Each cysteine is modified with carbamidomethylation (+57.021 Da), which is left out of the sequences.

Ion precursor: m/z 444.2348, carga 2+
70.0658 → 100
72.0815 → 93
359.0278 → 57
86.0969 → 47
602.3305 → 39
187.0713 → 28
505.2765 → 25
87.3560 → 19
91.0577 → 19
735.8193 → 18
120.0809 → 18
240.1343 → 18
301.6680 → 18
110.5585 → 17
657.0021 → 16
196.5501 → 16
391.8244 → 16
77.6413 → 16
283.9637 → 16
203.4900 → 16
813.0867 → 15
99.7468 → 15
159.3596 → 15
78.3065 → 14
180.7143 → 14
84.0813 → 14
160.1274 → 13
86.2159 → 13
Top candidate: EGVPPGFGK (prob. 90%)
Chemical formula: C41H62N10O12
Calculated mass: 886.4549 Da
Mass error: +0.2 ppm
Explained intensity: 46%
Bond coverage: 3 of 8
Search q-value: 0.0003
From protein: Dimethylglycine dehydrogenase, mitochondrial (DMGDH, A0A671VKX2)
Position in protein: 332-340
Peak annotations:
m/z 70.0658: Imm-P
m/z 72.0815: Imm-V
m/z 84.0813: Imm-K-NH3
m/z 120.0809: Imm-F
m/z 187.0713: b2
m/z 301.6680: y6(2+)
m/z 505.2765: y5
m/z 602.3305: y6

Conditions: The sample was taken from Sparus aurata. Conditions of this sample: material: liver; trial: hypoxia; time: 48 h. The enzyme used for digestion was trypsin. Measurements were performed with Q Exactive as the instrument.